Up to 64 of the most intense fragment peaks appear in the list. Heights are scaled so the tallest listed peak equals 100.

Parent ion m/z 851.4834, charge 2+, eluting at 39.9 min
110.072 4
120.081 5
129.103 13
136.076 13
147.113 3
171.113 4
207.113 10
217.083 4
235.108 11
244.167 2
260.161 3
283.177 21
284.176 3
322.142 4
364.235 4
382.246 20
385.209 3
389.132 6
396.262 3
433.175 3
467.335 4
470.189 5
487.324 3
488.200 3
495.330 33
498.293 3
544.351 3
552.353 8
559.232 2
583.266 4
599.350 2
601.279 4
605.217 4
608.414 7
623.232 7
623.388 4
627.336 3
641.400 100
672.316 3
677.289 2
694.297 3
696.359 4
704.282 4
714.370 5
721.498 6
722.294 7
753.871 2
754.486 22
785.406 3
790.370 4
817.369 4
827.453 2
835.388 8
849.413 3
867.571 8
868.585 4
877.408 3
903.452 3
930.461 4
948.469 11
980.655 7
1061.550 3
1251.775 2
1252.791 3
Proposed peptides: {"YASEGDVLLIPGKVLGA": "weak", "YASEGDVILIPGKVLGA": "very weak"}
Matched peaks under the best match:
260.161  y3 +LGA
487.324  y5 +KV
544.351  y6 +G
641.400  y7 +P
754.486  y8 +I
867.571  y9 +L
980.655  y10 +L
1251.775  y13 +GDV
235.108  b2 +YA
322.142  b3 +S
623.232  b6 +EGD
722.294  b7 +V
835.388  b8 +L
948.469  b9 +L
1061.550  b10 +I
433.175  b4-H2O
605.217  b6-H2O
704.282  b7-H2O
817.369  b8-H2O
930.461  b9-H2O
207.113  a2
171.113  int LG
217.083  int SE
283.177  int PGK
382.246  int PGKV
385.209  int GDVL
389.132  int SEGD
396.262  int IPGK
495.330  int PGKVL
552.353  int PGKVLG
136.076  immonium Y

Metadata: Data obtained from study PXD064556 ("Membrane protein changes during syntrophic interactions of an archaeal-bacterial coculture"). The study covers Nitratidesulfovibrio vulgaris str. Hildenborough and Methanococcus maripaludis S2. Sample details: treatment: monoculture; material: whole cells; medium: CCMA medium, anaerobic, 37 °C; time: stationary phase. Protein digestion was performed with trypsin. Instrument = Orbitrap Exploris 480; fragmentation = HCD.